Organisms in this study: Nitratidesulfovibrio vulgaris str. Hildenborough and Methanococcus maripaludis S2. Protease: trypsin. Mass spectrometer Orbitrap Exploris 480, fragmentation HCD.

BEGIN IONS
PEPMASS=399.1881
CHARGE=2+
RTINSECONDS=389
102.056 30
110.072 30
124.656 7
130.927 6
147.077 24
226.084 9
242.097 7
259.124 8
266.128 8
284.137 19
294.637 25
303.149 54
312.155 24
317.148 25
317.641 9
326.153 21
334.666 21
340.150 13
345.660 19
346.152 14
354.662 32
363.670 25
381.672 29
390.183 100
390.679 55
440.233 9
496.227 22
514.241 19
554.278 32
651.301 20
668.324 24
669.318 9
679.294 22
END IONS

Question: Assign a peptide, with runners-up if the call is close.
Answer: ENNRHGA [confident]

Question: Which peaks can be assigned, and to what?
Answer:
ion	m/z
a1	102.056
imm(H)	110.072
y2	147.077
b2-H2O	226.084
y3-H2O	266.128
y3	284.137
b5-H2O++	317.148
b5-NH3++	317.641
b5++	326.153
y6++	334.666
b6-H2O++	345.660
b6-NH3++	346.152
b6++	354.662
p-H2O++	390.183
p-NH3++	390.679
y4	440.233
b4-H2O	496.227
b4	514.241
y5	554.278
b5	651.301
y6	668.324

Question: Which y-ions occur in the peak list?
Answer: y2, y3, y4, y5 and y6.

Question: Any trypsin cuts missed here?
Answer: 1 missed, following R4.